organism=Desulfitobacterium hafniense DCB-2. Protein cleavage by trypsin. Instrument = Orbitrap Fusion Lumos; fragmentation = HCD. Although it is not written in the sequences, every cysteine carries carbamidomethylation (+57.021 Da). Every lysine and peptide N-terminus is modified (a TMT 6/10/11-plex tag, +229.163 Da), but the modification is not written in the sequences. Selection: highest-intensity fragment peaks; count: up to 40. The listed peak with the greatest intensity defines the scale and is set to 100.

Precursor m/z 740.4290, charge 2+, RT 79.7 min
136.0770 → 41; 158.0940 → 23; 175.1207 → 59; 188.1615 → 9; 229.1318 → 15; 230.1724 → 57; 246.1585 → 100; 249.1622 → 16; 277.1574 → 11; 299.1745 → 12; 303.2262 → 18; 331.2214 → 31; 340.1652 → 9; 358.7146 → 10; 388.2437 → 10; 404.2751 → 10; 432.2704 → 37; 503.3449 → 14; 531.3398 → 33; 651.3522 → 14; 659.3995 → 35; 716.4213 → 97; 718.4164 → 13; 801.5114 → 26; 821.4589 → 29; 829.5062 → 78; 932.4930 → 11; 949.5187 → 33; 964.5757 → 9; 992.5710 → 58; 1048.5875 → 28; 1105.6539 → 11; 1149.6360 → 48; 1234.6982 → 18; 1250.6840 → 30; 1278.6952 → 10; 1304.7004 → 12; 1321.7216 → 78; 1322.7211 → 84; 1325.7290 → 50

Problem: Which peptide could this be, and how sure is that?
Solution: TTVQGIYIEAR
How sure: 99%

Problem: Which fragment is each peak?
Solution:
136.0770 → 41 imm. Y; 158.0940 → 23 y(1)-NH3; 175.1207 → 59 y(1); 188.1615 → 9 none; 229.1318 → 15 y(2)-NH3; 230.1724 → 57 whole tag; 246.1585 → 100 y(2); 249.1622 → 16 internal IY-CO; 277.1574 → 11 internal IY; 299.1745 → 12 internal QGI; 303.2262 → 18 a(1); 331.2214 → 31 b(1); 340.1652 → 9 none; 358.7146 → 10 none; 388.2437 → 10 none; 404.2751 → 10 a(2); 432.2704 → 37 b(2); 503.3449 → 14 a(3); 531.3398 → 33 b(3); 651.3522 → 14 y(5); 659.3995 → 35 b(4); 716.4213 → 97 b(5); 718.4164 → 13 none; 801.5114 → 26 a(6); 821.4589 → 29 y(7); 829.5062 → 78 b(6); 932.4930 → 11 y(8)-NH3; 949.5187 → 33 y(8); 964.5757 → 9 a(7); 992.5710 → 58 b(7); 1048.5875 → 28 y(9); 1105.6539 → 11 b(8); 1149.6360 → 48 y(10); 1234.6982 → 18 b(9); 1250.6840 → 30 none; 1278.6952 → 10 none; 1304.7004 → 12 none; 1321.7216 → 78 none; 1322.7211 → 84 none; 1325.7290 → 50 none

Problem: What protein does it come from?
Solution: UPF0251 protein Dhaf_1981 (Dhaf_1981, B8FRA6), residues 64 to 74.

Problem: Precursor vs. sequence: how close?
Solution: Computed m/z 740.4221, giving +9.4 ppm error.